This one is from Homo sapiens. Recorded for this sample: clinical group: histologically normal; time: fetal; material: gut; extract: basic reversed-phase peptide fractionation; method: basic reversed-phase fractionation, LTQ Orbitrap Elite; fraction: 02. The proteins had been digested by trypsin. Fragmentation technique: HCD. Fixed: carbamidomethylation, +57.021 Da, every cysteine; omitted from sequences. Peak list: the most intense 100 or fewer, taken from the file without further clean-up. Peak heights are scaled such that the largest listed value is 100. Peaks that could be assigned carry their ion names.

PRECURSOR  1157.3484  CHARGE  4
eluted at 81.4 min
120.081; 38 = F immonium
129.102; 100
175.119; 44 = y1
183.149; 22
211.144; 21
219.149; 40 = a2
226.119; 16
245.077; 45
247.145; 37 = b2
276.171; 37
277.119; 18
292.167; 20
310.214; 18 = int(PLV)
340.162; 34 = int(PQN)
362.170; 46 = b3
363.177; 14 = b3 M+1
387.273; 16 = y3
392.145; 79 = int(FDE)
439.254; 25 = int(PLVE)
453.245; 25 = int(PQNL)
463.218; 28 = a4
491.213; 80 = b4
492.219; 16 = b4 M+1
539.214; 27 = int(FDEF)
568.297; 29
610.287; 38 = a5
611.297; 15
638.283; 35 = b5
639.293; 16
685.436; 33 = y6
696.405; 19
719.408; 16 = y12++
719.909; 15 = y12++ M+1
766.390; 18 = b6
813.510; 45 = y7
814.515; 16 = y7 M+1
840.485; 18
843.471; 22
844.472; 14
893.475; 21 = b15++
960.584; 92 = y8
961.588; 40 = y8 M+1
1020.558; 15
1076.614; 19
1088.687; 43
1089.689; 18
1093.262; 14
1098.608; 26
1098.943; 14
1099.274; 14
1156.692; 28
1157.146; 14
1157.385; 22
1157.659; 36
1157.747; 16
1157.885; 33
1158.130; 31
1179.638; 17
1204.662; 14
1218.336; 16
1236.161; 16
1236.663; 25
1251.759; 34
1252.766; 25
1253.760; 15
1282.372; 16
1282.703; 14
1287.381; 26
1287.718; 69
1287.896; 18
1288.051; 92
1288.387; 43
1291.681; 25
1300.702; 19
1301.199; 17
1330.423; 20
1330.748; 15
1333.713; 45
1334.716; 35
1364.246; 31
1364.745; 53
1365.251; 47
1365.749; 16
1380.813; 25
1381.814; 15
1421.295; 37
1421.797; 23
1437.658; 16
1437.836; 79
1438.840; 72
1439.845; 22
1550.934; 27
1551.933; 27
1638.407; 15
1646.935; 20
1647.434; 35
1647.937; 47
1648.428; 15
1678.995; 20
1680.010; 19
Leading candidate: VFDEFKPLVEEPQNLIKQNCELFEQLGEYKFQNALLVR at M+1 (moderate); or VFDEFKPLVEEPQNLIKQNCELFEQ[+0.9840]LGEYKFQNALLVR (very weak); or VFDEFKPLVEEPQNLIKQN[+0.9840]CELFEQLGEYKFQNALLVR (very weak)
Neutral mass: 4625.364 Da (M+1 peak)